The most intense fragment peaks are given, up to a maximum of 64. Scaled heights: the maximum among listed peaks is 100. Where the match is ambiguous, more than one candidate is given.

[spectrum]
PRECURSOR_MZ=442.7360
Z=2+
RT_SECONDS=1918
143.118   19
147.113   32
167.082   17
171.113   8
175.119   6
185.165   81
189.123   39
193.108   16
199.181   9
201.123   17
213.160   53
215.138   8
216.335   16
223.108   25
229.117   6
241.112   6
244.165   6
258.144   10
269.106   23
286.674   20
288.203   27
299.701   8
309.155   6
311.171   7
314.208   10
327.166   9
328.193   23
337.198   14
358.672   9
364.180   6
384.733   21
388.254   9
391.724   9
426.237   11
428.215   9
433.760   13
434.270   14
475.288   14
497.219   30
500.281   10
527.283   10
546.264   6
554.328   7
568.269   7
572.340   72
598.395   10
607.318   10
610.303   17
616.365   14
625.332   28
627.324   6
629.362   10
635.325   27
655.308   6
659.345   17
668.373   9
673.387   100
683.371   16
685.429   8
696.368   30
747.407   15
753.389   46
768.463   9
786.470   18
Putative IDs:
1. HMLDLQK (confidence 90%)
PTMs: none
Molecular formula: C38H65N11O11S
Mass error: -1.3 ppm
Matched intensity: 14%
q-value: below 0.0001
Source protein: Endophilin-B2 (SH3GLB2, Q08DK5)
Protein positions: 270-276
Organism: Bos taurus
Neutral mass: 883.457 Da
Residues whose order the peaks leave open: L3-D4
Explained peaks: 147.113 [y1]; 497.219 [b4]; 269.106 [b2]; 610.303 [b5]; 747.407 [y6]; 616.365 [y5]; 258.144 [y2-NH3]; 388.254 [y3]; 241.112 [a2]; 364.180 [b3-H2O]

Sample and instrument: Species: Bos taurus. Sample details: material: testes parenchyma. Digestion protease: trypsin. For these measurements the instrument was Q Exactive and fragmentation was done by HCD.